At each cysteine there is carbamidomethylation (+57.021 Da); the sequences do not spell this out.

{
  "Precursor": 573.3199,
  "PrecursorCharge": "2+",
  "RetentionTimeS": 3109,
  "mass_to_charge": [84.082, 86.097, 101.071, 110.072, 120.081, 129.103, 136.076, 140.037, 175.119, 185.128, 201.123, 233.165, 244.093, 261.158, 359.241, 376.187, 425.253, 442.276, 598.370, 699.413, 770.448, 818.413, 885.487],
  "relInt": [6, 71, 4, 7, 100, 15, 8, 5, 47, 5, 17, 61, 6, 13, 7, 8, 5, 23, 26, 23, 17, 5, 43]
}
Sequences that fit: {"FLDATGVPVAR": "99%"}
Modifications: none | Explained intensity: 84% | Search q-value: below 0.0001
Peak labels:
86.097 immonium L/I
120.081 immonium F
175.119 y1
233.165 a2
261.158 b2
376.187 b3
425.253 y4-NH3
442.276 y4
598.370 y6
699.413 y7
770.448 y8
885.487 y9

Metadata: In terms of species, the sample is from Microbacterium sp. The sample: strain: HG3. Proteins were cut into peptides with trypsin. Data acquired on Q Exactive HF.